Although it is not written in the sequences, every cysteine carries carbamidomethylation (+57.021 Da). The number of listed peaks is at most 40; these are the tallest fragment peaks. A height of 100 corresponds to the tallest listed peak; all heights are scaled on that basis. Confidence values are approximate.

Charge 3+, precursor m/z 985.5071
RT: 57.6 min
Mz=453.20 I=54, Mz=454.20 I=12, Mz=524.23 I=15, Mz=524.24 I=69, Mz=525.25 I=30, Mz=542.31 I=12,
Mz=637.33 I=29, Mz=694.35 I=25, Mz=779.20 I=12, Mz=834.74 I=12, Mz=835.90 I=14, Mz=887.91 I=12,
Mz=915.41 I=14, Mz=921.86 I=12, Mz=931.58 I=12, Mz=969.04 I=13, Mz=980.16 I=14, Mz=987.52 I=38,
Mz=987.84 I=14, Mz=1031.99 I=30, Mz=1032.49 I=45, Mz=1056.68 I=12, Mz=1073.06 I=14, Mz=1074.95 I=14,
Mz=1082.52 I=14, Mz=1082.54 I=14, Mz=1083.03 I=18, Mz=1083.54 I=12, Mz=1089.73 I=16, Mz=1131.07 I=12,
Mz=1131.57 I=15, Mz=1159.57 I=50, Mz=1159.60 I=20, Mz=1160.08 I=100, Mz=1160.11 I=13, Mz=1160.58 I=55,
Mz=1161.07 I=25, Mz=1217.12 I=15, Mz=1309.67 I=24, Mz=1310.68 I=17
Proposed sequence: [Gln->pyro-Glu]-QLLDALGVVASEYRWKIYENGFSGQK (0.60)
Assignments: 1032.49 -> y17++, 1131.57 -> y19++, 1160.08 -> y20++, 453.20 -> b4, 524.24 -> b5, 637.33 -> b6, 694.35 -> b7, 987.52 -> y16-H2O++, 454.20 -> b4 isotope, 525.25 -> b5 isotope

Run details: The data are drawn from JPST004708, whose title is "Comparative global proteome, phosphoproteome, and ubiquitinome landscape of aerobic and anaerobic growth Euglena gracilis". Biological source: Euglena gracilis. Sample details: strain: NIES-48; material: cells; treatment: aerobic; medium: nitrogen-free modified Cramer-Myers medium pH 3.5; extract: K-epsilon-GG ubiquitin remnant peptide enrichment; method: timsTOF HT, 60 min gradient, DDA. Proteolysis was carried out with trypsin. Fragment masses are of low resolution, good to about 0.5 m/z.